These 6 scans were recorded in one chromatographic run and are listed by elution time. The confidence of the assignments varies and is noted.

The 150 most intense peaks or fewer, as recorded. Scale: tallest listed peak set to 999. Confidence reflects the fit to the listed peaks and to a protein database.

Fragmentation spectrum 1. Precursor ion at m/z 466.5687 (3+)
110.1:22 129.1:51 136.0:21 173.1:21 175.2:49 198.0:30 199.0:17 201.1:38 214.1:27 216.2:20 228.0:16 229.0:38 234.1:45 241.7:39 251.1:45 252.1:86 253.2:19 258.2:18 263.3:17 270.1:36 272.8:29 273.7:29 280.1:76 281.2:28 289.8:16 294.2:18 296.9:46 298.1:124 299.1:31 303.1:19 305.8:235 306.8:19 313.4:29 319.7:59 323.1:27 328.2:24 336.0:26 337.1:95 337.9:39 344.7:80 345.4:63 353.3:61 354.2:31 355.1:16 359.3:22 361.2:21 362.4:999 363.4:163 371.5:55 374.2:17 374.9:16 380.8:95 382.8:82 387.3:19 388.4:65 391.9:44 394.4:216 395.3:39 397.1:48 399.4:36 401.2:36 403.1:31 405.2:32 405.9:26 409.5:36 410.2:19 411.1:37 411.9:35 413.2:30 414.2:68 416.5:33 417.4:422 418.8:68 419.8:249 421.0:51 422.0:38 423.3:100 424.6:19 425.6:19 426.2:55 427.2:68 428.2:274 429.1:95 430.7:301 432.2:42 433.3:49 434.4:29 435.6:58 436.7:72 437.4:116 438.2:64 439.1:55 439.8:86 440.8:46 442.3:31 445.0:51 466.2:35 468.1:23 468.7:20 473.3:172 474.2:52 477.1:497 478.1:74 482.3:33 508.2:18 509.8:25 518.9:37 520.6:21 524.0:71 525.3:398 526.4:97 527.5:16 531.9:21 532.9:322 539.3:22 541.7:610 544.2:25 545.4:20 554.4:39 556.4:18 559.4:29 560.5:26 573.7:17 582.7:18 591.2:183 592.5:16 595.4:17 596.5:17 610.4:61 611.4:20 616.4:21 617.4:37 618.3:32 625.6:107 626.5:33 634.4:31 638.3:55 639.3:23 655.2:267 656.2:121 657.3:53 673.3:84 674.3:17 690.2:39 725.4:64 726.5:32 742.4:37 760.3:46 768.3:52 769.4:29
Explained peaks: y(3)+ +QSK 362.4, y(4)+ +Y 525.3, y(6)+ +SL 725.4, b(4)+ 473.3, b(5)+ +A 544.2, b(6)+ +E 673.3, b(6)++ 337.1, b(7)++ +S 380.8, b(8)++ +L 437.4, b(6)-H2O+ 655.2, y(7)++ or b(8)-H2O++ 428.2, b(4)+ iso1 474.2, y(4)+ iso1 526.4, b(6)-H2O+ iso1 656.2, b(6)+ iso1 674.3, y(6)+ iso1 726.5
Potential peptides:
* [+57.0215]-SKAEAESLYQSK (prob. 50%)
* SKAE[+57.0215]AESLYQSK (prob. 20%)
* SK[+57.0215]AEAESLYQSK (prob. 5%)
Positional isomers that this scan does not fully resolve.

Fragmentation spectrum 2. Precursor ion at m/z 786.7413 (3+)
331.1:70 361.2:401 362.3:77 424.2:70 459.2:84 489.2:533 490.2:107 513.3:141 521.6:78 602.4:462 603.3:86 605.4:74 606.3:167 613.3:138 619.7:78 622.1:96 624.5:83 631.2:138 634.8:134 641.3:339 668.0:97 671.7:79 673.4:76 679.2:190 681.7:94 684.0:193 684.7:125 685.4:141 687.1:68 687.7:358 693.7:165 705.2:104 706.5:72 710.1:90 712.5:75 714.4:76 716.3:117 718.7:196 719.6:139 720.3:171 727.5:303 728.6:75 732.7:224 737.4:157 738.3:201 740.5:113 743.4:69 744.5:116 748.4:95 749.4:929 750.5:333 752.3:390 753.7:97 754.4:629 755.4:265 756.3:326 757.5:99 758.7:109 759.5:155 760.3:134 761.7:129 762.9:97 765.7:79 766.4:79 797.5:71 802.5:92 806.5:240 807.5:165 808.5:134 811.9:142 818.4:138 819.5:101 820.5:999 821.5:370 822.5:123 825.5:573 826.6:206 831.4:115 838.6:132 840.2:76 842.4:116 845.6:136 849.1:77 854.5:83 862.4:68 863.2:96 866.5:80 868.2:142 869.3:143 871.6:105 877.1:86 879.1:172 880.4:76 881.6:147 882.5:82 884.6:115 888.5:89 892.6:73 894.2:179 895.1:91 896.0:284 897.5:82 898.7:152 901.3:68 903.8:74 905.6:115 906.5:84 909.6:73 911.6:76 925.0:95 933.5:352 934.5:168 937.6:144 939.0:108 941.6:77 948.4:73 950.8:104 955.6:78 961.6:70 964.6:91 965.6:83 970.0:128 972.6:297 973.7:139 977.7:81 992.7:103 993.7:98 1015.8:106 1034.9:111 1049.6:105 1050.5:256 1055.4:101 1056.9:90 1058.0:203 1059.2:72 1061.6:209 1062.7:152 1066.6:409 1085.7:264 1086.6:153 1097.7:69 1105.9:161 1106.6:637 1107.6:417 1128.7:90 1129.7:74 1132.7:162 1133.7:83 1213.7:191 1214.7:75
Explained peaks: no assignments
Potential peptides: unassigned

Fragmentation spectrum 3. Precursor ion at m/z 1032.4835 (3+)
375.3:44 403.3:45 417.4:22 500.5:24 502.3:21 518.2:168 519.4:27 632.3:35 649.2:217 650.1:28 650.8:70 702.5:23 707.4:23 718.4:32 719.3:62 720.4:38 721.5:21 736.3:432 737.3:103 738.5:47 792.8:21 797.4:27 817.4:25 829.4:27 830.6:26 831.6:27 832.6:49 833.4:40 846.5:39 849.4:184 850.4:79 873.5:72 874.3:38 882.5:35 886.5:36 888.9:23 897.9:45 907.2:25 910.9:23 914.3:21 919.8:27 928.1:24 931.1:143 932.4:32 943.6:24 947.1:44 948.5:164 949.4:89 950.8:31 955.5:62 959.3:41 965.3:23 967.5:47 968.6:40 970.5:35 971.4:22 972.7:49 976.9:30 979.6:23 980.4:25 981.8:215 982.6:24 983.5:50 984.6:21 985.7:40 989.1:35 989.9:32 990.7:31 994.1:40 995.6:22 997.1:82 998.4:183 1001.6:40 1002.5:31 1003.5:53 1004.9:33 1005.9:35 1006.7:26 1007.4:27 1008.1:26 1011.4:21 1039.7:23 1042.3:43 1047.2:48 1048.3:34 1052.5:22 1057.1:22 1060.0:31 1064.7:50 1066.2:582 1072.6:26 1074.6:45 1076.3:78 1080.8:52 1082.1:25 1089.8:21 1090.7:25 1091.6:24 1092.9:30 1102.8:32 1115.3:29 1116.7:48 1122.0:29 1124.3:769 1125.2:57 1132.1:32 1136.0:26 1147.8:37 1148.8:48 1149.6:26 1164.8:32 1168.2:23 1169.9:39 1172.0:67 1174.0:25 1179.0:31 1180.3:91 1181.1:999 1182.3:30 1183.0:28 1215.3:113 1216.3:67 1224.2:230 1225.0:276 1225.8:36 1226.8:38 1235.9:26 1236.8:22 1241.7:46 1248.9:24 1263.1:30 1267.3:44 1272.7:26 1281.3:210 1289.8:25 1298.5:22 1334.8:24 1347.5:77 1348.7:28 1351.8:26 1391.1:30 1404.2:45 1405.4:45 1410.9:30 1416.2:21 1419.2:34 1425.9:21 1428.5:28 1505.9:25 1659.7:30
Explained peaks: y(3)+ +NNR 403.3, y(4)+ +D 518.2, y(5)+ +M 649.2, y(6)+ +S 736.3, y(7)+ +L 849.4, y(8)+ +V 948.5, b(16)++ 931.1, b(17)++ +T 981.8, b(20)++ +SVV 1124.3, b(22)++ +LS 1224.2, b(22)-H2O++ 1215.3, y(5)+ iso1 650.1, y(6)+ iso1 737.3, y(7)+ iso1 850.4, y(8)+ iso1 949.4
Potential peptides:
* ALYDAE[+57.0215]LSQMQTHISDTSVVLSMDNNR (prob. 30%)
* [+57.0215]-ALYDAELSQMQTHISDTSVVLSMDNNR (prob. 25%)
* ALYD[+57.0215]AELSQMQTHISDTSVVLSMDNNR (prob. 5%)
Positional isomers that this scan does not fully resolve.

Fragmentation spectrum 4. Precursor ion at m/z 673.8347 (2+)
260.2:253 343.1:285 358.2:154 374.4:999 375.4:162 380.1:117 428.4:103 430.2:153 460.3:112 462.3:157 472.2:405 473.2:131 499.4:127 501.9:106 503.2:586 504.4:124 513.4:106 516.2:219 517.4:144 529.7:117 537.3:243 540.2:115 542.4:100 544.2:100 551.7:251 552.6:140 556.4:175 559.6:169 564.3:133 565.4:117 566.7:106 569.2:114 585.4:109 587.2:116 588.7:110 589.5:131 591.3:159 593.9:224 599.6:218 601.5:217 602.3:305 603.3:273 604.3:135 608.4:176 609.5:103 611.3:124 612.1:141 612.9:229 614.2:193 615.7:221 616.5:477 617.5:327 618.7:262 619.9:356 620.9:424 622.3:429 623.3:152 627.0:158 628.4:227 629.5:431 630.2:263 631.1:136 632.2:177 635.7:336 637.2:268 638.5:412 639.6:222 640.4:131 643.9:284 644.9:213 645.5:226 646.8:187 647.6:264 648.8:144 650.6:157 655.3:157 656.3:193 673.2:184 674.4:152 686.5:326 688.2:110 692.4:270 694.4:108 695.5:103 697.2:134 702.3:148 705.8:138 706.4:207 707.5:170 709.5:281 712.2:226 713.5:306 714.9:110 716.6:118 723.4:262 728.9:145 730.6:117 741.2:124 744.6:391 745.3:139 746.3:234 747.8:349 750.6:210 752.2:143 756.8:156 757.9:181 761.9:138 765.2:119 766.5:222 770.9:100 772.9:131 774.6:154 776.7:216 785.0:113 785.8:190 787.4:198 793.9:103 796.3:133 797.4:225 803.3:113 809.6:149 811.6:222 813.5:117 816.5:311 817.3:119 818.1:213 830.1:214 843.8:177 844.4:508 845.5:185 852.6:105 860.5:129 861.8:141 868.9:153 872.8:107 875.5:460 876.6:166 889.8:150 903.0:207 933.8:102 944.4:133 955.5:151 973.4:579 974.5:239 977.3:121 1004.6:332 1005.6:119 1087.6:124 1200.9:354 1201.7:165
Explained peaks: y(2)+ +LK 260.2, y(3)+ +N 374.4, y(4)+ +E 503.2, y(5)+ +I 616.5, y(6)+ +Q 744.6, y(7)+ +M 875.5, y(8)+ +E 1004.6, b(3)+ +[+43.0058]-ADL 343.1, b(4)+ +E 472.2, b(7)+ +MQI 844.4, b(8)+ +E 973.4, b(9)+ +N 1087.6, y(3)+ iso1 375.4, b(4)+ iso1 473.2, y(4)+ iso1 504.4, b(7)+ iso1 845.5, y(7)+ iso1 876.6, b(8)+ iso1 974.5, y(8)+ iso1 1005.6
Potential peptides:
* [+43.0058]-ADLEMQIENLK (prob. 85%)
Molecular formula: C56H95N15O21S
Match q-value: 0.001
From protein: Keratin, type I cytoskeletal 17 (KRT17, Q04695)
Taxon: Homo sapiens
Order not shown by the fragments: A1-L3, L10-K11

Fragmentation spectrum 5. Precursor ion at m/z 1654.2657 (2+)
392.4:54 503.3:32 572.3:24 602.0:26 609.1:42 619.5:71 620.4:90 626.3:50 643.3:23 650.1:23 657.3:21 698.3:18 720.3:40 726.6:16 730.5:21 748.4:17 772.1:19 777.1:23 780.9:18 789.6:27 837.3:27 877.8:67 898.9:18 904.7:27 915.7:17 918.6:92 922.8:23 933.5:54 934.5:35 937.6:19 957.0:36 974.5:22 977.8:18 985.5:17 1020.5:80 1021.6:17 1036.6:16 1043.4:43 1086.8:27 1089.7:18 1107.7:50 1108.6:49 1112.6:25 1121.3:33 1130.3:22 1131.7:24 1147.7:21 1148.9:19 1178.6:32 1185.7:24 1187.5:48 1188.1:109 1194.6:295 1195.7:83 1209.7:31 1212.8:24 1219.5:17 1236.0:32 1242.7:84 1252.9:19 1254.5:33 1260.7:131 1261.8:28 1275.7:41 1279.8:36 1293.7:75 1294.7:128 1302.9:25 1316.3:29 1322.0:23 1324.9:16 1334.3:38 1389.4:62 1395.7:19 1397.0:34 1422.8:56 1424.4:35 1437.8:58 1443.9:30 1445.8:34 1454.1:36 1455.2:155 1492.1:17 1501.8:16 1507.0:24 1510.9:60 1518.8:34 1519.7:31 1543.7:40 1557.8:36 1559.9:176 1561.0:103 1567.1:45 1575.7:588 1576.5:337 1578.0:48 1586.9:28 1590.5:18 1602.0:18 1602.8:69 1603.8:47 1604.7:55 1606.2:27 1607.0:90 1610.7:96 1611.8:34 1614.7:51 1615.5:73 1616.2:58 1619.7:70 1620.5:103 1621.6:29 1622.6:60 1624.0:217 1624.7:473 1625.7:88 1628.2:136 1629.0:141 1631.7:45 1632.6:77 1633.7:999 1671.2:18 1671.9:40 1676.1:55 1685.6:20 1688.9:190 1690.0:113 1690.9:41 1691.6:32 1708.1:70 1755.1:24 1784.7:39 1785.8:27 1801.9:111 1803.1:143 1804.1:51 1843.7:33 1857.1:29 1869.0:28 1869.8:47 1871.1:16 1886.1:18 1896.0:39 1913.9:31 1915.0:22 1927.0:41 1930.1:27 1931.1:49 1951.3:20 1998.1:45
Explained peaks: y(4)+ 392.4, y(6)+ +VQ 619.5, y(9)+ +GQE 933.5, y(10)+ +S 1020.5, y(11)+ +S 1107.7, y(12)+ +S 1194.6, y(13)+ +V 1293.7, y(14)+ +E 1422.8, y(15)+ +H 1559.9, y(16)+ +E 1688.9, y(17)+ +I 1801.9, y(18)+ +Q 1930.1, y(28)++ 1575.7, b(5)+ 643.3, b(20)++ 1188.1, y(5)-NH3+ 503.3, y(7)-H2O+ 730.5, y(13)-H2O+ 1275.7, y(16)-NH3+ 1671.9, y(23)-H2O++ 1242.7, b(5)-NH3+ 626.3, b(7)-NH3+ 918.6, b(10)-NH3+ 1260.7, b(13)-NH3+ 1602.8, b(15)-NH3+ 1869.0, y(9)+ iso1 934.5, y(10)+ iso1 1021.6, y(12)+ iso1 1195.7, b(10)-NH3+ iso1 1261.8, y(15)+ iso1 1561.0, b(13)-NH3+ iso1 1603.8, y(16)+ iso1 1690.0, y(17)+ iso1 1803.1
Potential peptides:
* [+43.0058]-DIENQYETQITQIEHEVSSSGQEVQSSAK (prob. 55%)

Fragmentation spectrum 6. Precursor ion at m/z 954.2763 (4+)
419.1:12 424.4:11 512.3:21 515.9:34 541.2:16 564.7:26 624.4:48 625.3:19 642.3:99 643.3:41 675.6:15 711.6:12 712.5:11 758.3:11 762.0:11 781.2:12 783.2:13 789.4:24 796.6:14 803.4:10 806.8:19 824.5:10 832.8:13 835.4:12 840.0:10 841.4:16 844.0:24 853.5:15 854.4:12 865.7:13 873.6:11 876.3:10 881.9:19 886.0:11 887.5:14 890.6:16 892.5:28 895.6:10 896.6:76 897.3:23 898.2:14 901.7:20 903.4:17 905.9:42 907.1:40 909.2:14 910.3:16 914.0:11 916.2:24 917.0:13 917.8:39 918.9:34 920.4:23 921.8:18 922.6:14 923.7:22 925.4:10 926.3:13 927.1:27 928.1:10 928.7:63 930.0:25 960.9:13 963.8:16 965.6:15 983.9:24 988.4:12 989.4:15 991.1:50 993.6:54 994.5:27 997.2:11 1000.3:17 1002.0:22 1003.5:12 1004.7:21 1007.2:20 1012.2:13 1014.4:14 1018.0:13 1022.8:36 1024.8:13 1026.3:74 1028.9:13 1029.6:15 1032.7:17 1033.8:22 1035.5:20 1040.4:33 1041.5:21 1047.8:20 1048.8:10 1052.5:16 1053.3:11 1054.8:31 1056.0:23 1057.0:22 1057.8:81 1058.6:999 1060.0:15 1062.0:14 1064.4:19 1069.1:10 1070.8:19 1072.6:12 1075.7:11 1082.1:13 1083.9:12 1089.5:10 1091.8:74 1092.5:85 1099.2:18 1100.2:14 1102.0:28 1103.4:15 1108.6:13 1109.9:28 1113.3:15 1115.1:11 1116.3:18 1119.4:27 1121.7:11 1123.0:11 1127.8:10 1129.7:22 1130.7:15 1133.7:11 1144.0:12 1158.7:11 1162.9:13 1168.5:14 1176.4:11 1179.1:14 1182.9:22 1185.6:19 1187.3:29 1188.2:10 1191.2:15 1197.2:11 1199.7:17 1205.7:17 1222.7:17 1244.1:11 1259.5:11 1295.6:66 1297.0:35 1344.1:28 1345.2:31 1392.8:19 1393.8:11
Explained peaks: y(18)++ 1054.8, y(20)++ +QQ 1182.9, y(28)+++ 1057.8, b(7)+ 642.3, b(7)-H2O+ 624.4, b(7)-H2O+ iso1 625.3, b(7)+ iso1 643.3
Potential peptides:
* AALGDLTPPPPPPPQQQQQQLTAFLQQLQALKPPR as its M+1 isotope (prob. 65%)
* AALGDLTPPPPPPPQQQQQQLTAFLQ[+0.9840]QLQALKPPR (prob. 5%)
* AALGDLTPPPPPPPQQQQQQLTAFLQQ[+0.9840]LQALKPPR (prob. 5%)
Either deamidation, or the instrument picked a heavier isotope.

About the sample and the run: Species: Homo sapiens. Conditions of this sample: strain: 38HK (HPV38 E6/E7-transformed keratinocytes); material: nuclear protein extract; extract: tandem affinity purification (IgG then calmodulin). Proteolysis was carried out with trypsin. These are CID spectra acquired on LTQ Orbitrap Elite. Fragment tolerance: 0.5 m/z.